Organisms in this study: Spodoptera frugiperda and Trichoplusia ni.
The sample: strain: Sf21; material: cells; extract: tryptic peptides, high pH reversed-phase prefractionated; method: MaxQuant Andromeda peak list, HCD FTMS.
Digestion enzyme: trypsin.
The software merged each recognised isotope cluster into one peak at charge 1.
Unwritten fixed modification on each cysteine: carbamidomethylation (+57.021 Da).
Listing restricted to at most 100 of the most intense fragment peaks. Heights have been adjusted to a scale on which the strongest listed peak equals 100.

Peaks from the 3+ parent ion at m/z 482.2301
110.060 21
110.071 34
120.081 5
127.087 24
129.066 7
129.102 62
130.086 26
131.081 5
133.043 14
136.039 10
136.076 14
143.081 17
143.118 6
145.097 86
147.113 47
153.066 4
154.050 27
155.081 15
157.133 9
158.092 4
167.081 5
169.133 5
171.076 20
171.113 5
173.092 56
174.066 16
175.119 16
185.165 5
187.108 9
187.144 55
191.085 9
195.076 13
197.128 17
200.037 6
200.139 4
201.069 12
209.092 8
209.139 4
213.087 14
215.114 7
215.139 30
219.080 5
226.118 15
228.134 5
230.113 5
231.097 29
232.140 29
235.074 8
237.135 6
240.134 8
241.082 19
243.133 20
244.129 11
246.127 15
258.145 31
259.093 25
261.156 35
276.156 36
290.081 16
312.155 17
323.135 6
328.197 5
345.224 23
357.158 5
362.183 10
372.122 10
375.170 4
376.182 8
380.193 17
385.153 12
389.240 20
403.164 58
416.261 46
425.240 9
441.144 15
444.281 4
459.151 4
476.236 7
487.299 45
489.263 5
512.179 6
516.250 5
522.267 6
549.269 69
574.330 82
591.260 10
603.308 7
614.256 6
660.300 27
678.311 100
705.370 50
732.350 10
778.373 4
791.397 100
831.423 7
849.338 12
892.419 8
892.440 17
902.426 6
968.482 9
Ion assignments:
m/z 129.102: y(1)-H2O
m/z 147.113: y(1)
m/z 261.156: y(2)
m/z 110.071: imm. H
m/z 130.086: y(1)-NH3
m/z 171.076: b(2)-CH4SO
m/z 244.129: y(2)-NH3
m/z 732.350: y(6)
m/z 968.482: y(8)
m/z 892.419: b(8)-CH4SO
m/z 376.182: y(3)
m/z 235.074: b(2)
m/z 831.423: y(7)
m/z 603.308: y(5)
m/z 614.256: b(5)
m/z 489.263: y(4)
m/z 131.081: y(2) 2+
m/z 778.373: b(7)-CH4SO
Best candidate: SM[Oxidation]ELHVENLDNK 0.90
PTMs: oxidation on M2 | Formula: C59H97N17O23S | Explained intensity: 16% | Backbone bonds with an ion: 9 of 11 | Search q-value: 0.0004 | Source protein: Calcyclin-binding protein (LOC118271747, A0A2H1X061) | Position in protein: 113-124 | Measured neutral mass: 1443.668 Da